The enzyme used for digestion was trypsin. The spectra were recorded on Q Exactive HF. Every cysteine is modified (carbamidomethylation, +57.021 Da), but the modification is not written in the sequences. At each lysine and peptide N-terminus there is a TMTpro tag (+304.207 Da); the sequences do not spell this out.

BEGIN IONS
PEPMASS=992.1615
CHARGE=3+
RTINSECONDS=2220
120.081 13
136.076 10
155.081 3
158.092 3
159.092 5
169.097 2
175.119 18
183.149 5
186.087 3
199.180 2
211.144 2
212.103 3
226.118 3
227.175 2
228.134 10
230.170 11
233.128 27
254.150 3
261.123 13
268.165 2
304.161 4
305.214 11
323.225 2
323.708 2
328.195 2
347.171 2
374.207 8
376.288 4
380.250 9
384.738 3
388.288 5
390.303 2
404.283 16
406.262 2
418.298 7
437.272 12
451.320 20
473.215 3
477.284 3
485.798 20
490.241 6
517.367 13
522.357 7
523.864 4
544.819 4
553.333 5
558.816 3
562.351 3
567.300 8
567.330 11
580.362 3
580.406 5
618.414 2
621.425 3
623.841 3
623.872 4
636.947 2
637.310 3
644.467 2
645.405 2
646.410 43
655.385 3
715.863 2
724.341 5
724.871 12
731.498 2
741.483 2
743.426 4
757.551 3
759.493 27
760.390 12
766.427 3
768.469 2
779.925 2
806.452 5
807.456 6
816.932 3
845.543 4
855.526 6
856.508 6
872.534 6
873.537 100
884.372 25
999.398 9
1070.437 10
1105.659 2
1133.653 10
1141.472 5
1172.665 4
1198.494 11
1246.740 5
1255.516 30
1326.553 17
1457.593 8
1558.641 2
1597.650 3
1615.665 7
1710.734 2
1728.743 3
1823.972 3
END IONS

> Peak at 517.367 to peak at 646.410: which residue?
The observed gap, 129.043, agrees with the residue mass of glutamate (E), 129.043.

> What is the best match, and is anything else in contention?
VIEINPYLLGTMAGGAADCSFWER (99%)

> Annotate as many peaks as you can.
{"immonium F": 120.081, "immonium Y": 136.076, "y_1-17": 158.092, "immonium W": 159.092, "y_1": 175.119, "internal AGG": 186.087, "internal LL-28": 199.180, "internal NP": 212.103, "internal LL": 227.175, "internal IN": 228.134, "internal PY-28": 233.128, "internal PY": 261.123, "y_2": 304.161, "intact tag": 305.214, "internal PYL": 374.207, "a_1": 376.288, "b_1": 404.283, "y_3-17": 473.215, "y_3": 490.241, "b_2": 517.367, "a_3": 618.414, "y_4": 637.310, "b_3": 646.410, "y_5": 724.341, "a_4": 731.498, "b_4-18": 741.483, "b_4": 759.493, "a_5": 845.543, "b_5-18": 855.526, "b_5-17": 856.508, "b_5": 873.537, "y_6": 884.372, "y_7": 999.398, "y_8": 1070.437, "a_7": 1105.659, "b_7": 1133.653, "y_9": 1141.472, "y_10": 1198.494, "b_8": 1246.740, "y_11": 1255.516, "y_12": 1326.553, "y_13": 1457.593, "y_14": 1558.641, "y_15-18": 1597.650, "y_15": 1615.665, "y_16-18": 1710.734, "y_16": 1728.743}

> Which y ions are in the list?
y1, y2, y3, y4, y5, y6, y7, y8, y9, y10, y11, y12, y13, y14, y15 and y16.

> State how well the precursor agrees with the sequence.
We calculate m/z 992.1636, so the error is -2.1 ppm.

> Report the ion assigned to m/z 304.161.
What appears at m/z 304.161 is y_2, namely the last 2 residues (ER), charge 1+.

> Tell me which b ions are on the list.
b1, b2, b3, b4, b5, b7 and b8.